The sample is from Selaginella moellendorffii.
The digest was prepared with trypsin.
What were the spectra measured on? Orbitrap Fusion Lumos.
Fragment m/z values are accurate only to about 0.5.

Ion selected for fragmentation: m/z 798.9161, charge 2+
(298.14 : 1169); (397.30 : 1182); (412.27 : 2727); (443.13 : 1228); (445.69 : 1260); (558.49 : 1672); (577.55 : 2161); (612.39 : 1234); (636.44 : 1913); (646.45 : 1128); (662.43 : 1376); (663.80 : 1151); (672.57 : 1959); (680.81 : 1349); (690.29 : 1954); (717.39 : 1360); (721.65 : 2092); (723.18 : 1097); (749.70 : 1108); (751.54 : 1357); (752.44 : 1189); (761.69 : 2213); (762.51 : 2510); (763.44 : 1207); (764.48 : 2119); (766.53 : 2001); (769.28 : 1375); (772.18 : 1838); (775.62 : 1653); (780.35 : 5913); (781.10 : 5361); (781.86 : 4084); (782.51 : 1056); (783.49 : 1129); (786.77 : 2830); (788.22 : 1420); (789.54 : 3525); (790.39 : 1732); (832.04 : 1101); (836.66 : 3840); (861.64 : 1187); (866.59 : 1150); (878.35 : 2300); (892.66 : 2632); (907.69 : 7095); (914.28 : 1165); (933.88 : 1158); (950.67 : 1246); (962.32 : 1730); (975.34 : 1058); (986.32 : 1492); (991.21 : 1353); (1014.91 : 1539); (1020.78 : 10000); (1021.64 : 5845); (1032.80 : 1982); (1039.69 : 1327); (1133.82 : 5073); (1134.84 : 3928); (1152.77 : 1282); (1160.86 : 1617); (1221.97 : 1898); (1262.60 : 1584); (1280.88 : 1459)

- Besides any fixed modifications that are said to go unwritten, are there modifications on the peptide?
  None.

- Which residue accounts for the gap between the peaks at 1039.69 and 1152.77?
  Spacing 113.08 -> leucine or isoleucine (L/I), residue mass 113.08.

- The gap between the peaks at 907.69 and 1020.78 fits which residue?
  The spacing comes out at 113.09. That corresponds to leucine or isoleucine (L/I), residue mass 113.08.

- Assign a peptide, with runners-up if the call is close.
    DGGFSILADYIGALGK [very high]

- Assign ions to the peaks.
  558.49  y(6)+
577.55  b(6)+
672.57  b(7)-H2O+
721.65  y(7)+
761.69  b(8)+
789.54  prec-H2O++
836.66  y(8)+
907.69  y(9)+
1020.78  y(10)+
1021.64  y(10)+ isotope
1039.69  b(10)+
1133.82  y(11)+
1134.84  y(11)+ isotope
1152.77  b(11)+
1280.88  b(13)+

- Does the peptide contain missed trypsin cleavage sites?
  Count: 0.

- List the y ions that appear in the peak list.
  y6, y7, y8, y9, y10 and y11.

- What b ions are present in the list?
  b6, b8, b10, b11 and b13.

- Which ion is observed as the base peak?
  m/z 1020.78 is assigned as y(10)+, that is, the last 10 residues (LADYIGALGK), charge 1+.